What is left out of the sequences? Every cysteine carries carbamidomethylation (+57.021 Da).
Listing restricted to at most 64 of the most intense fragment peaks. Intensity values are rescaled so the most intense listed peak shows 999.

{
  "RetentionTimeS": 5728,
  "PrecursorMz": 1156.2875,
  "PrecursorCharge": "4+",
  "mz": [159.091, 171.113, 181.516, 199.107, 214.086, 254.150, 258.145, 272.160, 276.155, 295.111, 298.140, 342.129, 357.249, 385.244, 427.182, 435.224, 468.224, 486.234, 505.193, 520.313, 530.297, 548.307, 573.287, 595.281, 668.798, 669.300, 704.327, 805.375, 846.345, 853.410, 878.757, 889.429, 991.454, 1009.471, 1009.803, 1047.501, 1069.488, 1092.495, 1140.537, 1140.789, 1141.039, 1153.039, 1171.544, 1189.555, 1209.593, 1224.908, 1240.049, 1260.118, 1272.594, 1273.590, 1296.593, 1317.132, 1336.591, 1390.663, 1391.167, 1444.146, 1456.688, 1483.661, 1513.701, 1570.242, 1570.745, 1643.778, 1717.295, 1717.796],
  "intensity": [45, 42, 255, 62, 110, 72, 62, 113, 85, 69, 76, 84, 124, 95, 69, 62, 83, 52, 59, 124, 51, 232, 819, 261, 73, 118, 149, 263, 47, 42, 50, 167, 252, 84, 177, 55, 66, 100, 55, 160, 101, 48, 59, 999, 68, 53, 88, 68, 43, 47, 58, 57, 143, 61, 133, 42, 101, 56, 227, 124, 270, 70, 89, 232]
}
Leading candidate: LTGLYPEDPKDAAFADMVVFHVTDFMDLFM[Oxidation]PTWTMPAEEK
Assignment confidence: high, 90%
Chemical formula: C212H309N45O63S4
Matched intensity: 81%
Bond coverage: 16 of 39
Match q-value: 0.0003
Source protein: Uncharacterized protein (CHLRE_16g682725v5, A8JBB4)
Residues: 74-113
Protein's organism: Chlamydomonas reinhardtii
Observed mass: 4621.121 Da
Marked peaks:
m/z 159.091: immonium W
m/z 171.113: int(GL)
m/z 199.107: int(PT)
m/z 254.150: b3-H2O
m/z 258.145: y2-H2O
m/z 272.160: b3
m/z 276.155: y2
m/z 295.111: int(FM[Oxidation])
m/z 298.140: int(PAE)
m/z 342.129: int(PED)
m/z 357.249: a4
m/z 385.244: b4
m/z 427.182: int(PAEE)
m/z 435.224: int(TGLY)
m/z 486.234: int(PTWT)
m/z 505.193: int(YPED)
m/z 520.313: a5
m/z 530.297: b5-H2O
m/z 548.307: b5
m/z 573.287: y5
m/z 595.281: y10^2+
m/z 668.798: y11^2+
m/z 669.300: y11^2+ iso1
m/z 704.327: y6
m/z 805.375: y7
m/z 889.429: b8
m/z 991.454: y8
m/z 1009.471: b27^3+
m/z 1009.803: b27^3+ iso1
m/z 1092.495: y9
m/z 1171.544: y10-H2O
m/z 1189.555: y10
m/z 1272.594: y11-CH4SO
m/z 1273.590: y11-CH4SO iso1
m/z 1317.132: b24^2+
m/z 1336.591: y11
m/z 1390.663: b25^2+
m/z 1391.167: b25^2+ iso1
m/z 1483.661: y12
m/z 1513.701: b27^2+
m/z 1570.242: b28^2+
m/z 1570.745: b28^2+ iso1
m/z 1643.778: b29^2+
m/z 1717.295: b30^2+
m/z 1717.796: b30^2+ iso1

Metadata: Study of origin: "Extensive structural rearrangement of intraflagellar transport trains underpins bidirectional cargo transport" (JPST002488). Taxonomy: Chlamydomonas reinhardtii. Deciliated cilia cross-linked in situ with 1 mM DSSO, acetone precipitated, reduced, alkylated, digested with trypsin/LysC, C18 desalted, fractionated by Superdex 30 size exclusion chromatography; Orbitrap Eclipse LC-MS with FAIMS at several compensation voltages. Recorded for this sample: strain: CC-4422 (dhc1b-3, mt+); genotype: dhc1b-3 temperature-sensitive dynein-2 heavy chain mutant; material: cilia; treatment: 34 °C for 10 hours, in situ DSSO cross-linking; medium: Tris-acetate-phosphate (TAP); extract: DSSO cross-linked peptides, size exclusion chromatography fraction; fraction: SEC B2. The peptides result from digestion with trypsin. The spectra were recorded on Orbitrap Eclipse.